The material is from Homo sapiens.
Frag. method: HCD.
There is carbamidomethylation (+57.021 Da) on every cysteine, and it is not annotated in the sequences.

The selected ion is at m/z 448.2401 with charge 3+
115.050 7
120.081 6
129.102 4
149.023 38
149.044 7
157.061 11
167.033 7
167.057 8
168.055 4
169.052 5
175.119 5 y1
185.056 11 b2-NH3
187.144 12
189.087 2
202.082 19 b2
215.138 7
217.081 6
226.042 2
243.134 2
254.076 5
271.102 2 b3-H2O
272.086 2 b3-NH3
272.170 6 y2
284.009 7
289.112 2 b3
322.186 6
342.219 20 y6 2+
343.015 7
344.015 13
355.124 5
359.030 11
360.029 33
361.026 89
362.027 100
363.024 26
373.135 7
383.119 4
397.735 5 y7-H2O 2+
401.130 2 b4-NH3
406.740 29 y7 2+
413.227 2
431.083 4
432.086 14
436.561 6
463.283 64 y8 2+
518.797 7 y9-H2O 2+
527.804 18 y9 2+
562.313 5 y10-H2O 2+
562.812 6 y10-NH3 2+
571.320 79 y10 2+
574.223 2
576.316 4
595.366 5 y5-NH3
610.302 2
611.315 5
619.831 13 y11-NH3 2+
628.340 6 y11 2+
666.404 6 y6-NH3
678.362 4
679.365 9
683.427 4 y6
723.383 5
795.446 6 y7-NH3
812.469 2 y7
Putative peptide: SNSEIEAALRPR 99%
Mods: none
Elemental formula: C55H95N19O20
Calculated mass: 1341.7001 Da
Error: -1.2 ppm
Explained intensity: 39%
Cleavages seen: 8 of 11
Source protein: Centrosomal protein kizuna (KIZ, Q2M2Z5)
Species: Homo sapiens
Precursor neutral mass: 1341.698 Da
Stretches of unproven order: A7-R10